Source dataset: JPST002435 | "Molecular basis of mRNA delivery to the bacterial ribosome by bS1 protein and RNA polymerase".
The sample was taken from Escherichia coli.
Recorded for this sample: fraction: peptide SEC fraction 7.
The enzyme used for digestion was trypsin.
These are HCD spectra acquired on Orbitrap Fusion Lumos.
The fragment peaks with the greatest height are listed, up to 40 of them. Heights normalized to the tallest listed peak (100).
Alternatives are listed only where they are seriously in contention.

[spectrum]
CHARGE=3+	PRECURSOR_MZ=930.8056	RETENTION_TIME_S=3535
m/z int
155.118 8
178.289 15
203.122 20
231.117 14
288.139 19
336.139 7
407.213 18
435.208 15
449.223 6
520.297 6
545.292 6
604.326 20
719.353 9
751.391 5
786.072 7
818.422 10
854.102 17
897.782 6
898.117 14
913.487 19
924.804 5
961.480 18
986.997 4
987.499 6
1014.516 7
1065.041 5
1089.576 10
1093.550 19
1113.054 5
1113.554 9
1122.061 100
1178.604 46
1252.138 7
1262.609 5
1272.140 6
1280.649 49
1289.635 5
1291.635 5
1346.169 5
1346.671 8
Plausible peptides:
#1 VMGFIGGTSDRPAPISDKE[+14.0157]VDAIMNR	90%
Backbone bonds with an ion: 16 of 25
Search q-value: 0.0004
From protein: Transcription termination/antitermination protein NusG (nusG, P0AFG1)
Residues: 89-114
Organism: Escherichia coli
Neutral mass: 2789.395 Da
Order taken from the database: S9-D10, R11-A13, P14-I15, S16-D17, A22-R26
Explained peaks: 203.122: a2; 231.117: b2; 288.139: b3; 336.139: internal MGF; 407.213: a4; 435.208: b4; 449.223: internal MGFI; 545.292: y9^2+; 604.326: y5; 719.353: y6; 751.391: y13^2+; 818.422: y7; 854.102: y24^3+; 897.782: y25^3+; 898.117: y25^3+ isotope; 913.487: y16^2+; 924.804: prec-18^3+; 961.480: y8; 986.997: b19^2+; 987.499: b19^2+ isotope; 1014.516: y18^2+; 1065.041: y19^2+; 1089.576: y9; 1093.550: y20^2+; 1113.054: y21-18^2+; 1113.554: y21-17^2+; 1122.061: y21^2+; 1178.604: y22^2+; 1252.138: y23^2+; 1272.140: y24-17^2+; 1280.649: y24^2+; 1289.635: b13; 1291.635: y11; 1346.169: y25^2+; 1346.671: y25^2+ isotope